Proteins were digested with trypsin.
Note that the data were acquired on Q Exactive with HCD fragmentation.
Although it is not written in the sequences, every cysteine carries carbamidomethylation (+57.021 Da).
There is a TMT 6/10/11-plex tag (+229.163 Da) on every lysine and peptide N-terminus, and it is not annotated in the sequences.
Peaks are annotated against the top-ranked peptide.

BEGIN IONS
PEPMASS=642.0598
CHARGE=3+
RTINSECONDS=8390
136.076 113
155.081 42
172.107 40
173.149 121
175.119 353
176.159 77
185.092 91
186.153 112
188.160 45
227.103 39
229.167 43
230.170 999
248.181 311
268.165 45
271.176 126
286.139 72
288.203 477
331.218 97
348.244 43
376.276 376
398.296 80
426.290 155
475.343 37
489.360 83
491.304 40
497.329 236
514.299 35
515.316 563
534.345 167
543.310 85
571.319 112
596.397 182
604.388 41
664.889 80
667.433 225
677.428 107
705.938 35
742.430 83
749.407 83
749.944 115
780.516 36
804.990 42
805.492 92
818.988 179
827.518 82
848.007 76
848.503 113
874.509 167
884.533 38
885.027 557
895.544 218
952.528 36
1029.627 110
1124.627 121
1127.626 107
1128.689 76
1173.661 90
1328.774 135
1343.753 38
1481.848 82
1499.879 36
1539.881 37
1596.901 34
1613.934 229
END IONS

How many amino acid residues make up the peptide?
Length: 14 residues.

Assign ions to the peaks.
175.119 is y1 | 288.203 is y2 | 514.299 is y4 | 571.319 is y5 | 1029.627 is y7 | 515.316 is y7++ | 1328.774 is y10 | 664.889 is y10++ | 749.944 is y12++ | 426.290 is b2 | 497.329 is b3 | 596.397 is b4 | 667.433 is b5 | 780.516 is b6 | 895.544 is b7 | 677.428 is b9++ | 705.938 is b10++ | 818.988 is b12++ | 271.176 is y2-NH3 | 1127.626 is y8-NH3 | 1481.848 is y12-NH3 | 398.296 is a2 | 155.081 is GP internal | 227.103 is PE internal | 230.170 is whole tag

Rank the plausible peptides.
PVAVALDTKGPEIR, probability 99%

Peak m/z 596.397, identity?
Peak at m/z 596.397, assigned b4: the first 4 residues (PVAV), charge 1+.

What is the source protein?
Pyruvate kinase PKM (PKM, P14618), residues 107 to 120.

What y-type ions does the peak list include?
y1, y2, y4, y5, y7, y10 and y12.